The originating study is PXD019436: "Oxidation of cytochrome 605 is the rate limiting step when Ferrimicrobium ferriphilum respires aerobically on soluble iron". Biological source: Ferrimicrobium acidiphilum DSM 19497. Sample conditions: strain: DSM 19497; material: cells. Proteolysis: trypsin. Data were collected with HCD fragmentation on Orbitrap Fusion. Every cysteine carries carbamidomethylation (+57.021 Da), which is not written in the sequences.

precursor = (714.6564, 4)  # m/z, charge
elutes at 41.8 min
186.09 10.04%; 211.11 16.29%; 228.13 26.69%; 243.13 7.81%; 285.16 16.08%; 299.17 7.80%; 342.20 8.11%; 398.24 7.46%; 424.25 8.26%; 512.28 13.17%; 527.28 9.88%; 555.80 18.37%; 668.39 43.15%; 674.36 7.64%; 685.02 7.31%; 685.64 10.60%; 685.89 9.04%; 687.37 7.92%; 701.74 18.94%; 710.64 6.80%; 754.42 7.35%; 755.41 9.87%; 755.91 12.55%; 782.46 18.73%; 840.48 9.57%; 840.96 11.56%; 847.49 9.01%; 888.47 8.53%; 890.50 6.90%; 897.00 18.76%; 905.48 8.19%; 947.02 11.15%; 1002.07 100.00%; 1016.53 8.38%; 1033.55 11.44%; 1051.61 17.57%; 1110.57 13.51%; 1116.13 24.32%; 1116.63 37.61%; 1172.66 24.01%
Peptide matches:
- VQANVIEVPILAVHSLTSHPYVIVEK	0.90
Modifications: none
Elemental formula: C132H215N33O37
Theoretical neutral mass: 2854.5957 Da
Intensity explained: 69%
Bond coverage: 9 of 25
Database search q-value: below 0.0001
Protein: Macrolide export protein MacA (macA, A0A0D8FQC7)
Species: Ferrimicrobium acidiphilum
Precursor neutral mass: 2854.596 Da
Residues whose order the peaks leave open: V1-Q2, N4-V5, P9-I10, L11-V13, H14-H19, P20-K26
Assigned peaks: y7 = 847.49, y7++ = 424.25, y13++ = 755.41, y16++ = 897.00, y18++ = 1002.07, y18+++ = 668.39, y19++ = 1051.61, y20++ = 1116.13, y21++ = 1172.66, b2 = 228.13, b3 = 299.17, b5 = 512.28, b7 = 754.42, y9-H2O++ = 527.28, b2-NH3 = 211.11, int(AN) = 186.09, int(IE) = 243.13, int(ANV) = 285.16, int(VIE) = 342.20, int(ANVI) = 398.24, y13++ iso1 = 755.91, y20++ iso1 = 1116.63